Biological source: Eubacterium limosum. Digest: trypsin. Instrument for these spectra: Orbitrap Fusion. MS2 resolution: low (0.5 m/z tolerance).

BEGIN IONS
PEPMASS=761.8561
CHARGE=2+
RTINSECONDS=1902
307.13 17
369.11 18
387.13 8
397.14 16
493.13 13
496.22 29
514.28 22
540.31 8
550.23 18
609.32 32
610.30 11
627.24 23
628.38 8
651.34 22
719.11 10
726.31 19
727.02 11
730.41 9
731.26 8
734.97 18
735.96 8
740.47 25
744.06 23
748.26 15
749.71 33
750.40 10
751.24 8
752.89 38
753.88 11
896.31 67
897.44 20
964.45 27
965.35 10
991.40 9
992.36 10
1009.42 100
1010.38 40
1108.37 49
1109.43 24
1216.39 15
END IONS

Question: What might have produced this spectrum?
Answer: EGDIVLMNTGWC(cam)K [99%]

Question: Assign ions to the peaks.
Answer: 307.13: y(2), 493.13: y(3), 550.23: y(4), 651.34: y(5), 896.31: y(7), 1009.42: y(8), 1108.37: y(9), 514.28: b(5), 627.24: b(6), 1216.39: b(11), 748.26: y(6)-NH3, 991.40: y(8)-H2O, 992.36: y(8)-NH3, 397.14: b(4)-H2O, 496.22: b(5)-H2O, 609.32: b(6)-H2O, 387.13: a(4), 752.89: precursor-H2O++, 610.30: b(6)-H2O isotope, 628.38: b(6) isotope, 897.44: y(7) isotope, 1010.38: y(8) isotope, 1109.43: y(9) isotope

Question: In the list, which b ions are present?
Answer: b5, b6 and b11.